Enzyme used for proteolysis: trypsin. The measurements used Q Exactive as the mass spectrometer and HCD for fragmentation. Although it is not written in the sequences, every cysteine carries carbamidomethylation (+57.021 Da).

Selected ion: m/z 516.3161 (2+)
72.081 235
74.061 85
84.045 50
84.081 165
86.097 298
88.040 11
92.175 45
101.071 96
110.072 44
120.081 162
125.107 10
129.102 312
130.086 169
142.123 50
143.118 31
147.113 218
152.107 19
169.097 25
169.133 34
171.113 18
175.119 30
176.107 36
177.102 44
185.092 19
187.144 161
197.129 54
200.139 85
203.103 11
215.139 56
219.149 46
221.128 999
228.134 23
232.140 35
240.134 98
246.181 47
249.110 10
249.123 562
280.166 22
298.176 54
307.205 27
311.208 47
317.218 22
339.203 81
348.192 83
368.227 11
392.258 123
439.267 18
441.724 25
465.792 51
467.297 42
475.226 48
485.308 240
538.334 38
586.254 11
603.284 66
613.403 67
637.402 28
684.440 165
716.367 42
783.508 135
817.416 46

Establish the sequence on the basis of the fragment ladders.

Taking the precursor at m/z 516.3161 with its charge of 2+, we get a neutral mass of 1030.618 Da.

y ladder from the C-terminus, baseline water + proton = 19.018:
y1 147.113: +128.095 = K
y2 246.181: +99.068 = V
y3 317.218: +71.037 = A
y5 485.308: +168.090 = a gap (could be A + P, in either order)
y6 613.403: +128.095 = K
y7 684.440: +71.037 = A
y8 783.508: +99.068 = V
Taking the last y ion from MH+ leaves 248.12 = a gap (could be F + T, in either order)

Take a proton (1.007) as the start and read the b series from the N-terminus:
b2 249.123: +248.116 = a gap (could be F + T, in either order)
b3 348.192: +99.069 = V

That gives [248.116 Da]VAK[168.090 Da]AVK; these steps do not settle the rest.

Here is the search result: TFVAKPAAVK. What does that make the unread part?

The gap of 248.116 is TF, calculated 248.116.
The gap of 168.090 is PA, calculated 168.090.
Total: 1030.618 Da calculated, 1030.618 Da from the precursor.

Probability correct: 0.99
Assignments: 221.128: a2, 249.123: b2, 129.102: y1-18, 485.308: y5, 72.081: immonium V, 147.113: y1, 130.086: y1-17, 684.440: y7, 84.081: immonium K-17, 120.081: immonium F, 783.508: y8, 392.258: y8(2+), 240.134: int PAA, 74.061: a1, 200.139: int AK, 348.192: b3, 339.203: int PAAV, 613.403: y6, 465.792: y9(2+), 246.181: y2, 143.118: int VA-28, 307.205: y6(2+), 169.097: int PA, 317.218: y3, 171.113: int VA, 368.227: int AKPA
Another precursor seems to contribute: LTTLQNEGR (2+), giving 175.119: y1, 215.139: b2, 232.140: y2, 475.226: y4, 603.284: y5, 716.367: y6, 817.416: y7